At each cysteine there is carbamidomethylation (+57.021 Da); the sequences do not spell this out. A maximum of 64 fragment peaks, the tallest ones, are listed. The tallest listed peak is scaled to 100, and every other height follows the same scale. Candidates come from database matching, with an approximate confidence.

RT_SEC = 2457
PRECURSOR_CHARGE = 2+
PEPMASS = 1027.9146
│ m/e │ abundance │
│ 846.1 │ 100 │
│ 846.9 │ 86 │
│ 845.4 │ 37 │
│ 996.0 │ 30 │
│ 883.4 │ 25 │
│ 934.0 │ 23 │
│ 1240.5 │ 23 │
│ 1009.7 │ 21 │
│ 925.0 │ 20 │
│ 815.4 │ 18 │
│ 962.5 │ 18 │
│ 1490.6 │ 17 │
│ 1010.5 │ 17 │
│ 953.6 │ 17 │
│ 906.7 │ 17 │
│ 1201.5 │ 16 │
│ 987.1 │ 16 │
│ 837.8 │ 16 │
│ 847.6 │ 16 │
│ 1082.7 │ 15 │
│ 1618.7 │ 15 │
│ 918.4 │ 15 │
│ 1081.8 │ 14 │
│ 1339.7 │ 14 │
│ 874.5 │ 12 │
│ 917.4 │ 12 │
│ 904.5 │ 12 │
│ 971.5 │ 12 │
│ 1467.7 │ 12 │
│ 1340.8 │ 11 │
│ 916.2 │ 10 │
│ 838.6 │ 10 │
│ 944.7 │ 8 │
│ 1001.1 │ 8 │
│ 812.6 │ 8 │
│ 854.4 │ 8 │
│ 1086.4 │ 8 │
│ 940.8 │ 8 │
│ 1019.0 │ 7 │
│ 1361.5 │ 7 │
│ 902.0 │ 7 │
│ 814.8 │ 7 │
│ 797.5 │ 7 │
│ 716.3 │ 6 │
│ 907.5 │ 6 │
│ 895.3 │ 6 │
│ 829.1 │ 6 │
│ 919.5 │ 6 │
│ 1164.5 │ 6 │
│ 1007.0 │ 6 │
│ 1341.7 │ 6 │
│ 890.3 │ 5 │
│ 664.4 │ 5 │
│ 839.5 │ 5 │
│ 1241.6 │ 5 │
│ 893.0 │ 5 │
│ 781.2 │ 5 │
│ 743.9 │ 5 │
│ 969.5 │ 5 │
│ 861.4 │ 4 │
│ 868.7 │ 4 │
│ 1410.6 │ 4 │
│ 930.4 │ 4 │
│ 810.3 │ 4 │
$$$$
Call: SCDPQGAVRDDCEQM[+15.9949]TGL - 99%
Bonds covered: 14 of 17; Source protein: Agrin (AGRN, O00468); Measured neutral mass: 2053.815 Da
Labelled peaks:
- 716.3: b7
- 797.5: b8-H2O
- 815.4: b8
- 854.4: y7
- 883.4: b15(2+)
- 904.5: y16(2+)
- 934.0: b16(2+)
- 953.6: b9-H2O or b17-H2O(2+)
- 962.5: b17(2+)
- 969.5: y8
- 971.5: b9
- 1019.0: precursor-H2O(2+)
- 1086.4: b10
- 1201.5: b11
- 1240.5: y10
- 1241.6: y10 M+1
- 1339.7: y11
- 1340.8: y11 M+1
- 1361.5: b12
- 1410.6: y12
- 1467.7: y13
- 1490.6: b13
- 1618.7: b14

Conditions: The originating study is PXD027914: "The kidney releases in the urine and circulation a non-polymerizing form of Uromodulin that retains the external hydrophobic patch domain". Sampled organism(s): Homo sapiens. Conditions of this sample: method: Orbitrap Fusion Lumos, chymotrypsin digest, CID. Protease: chymotrypsin. Fragmentation technique: CID. Fragments were measured at unit resolution, so match them within 0.5 m/z.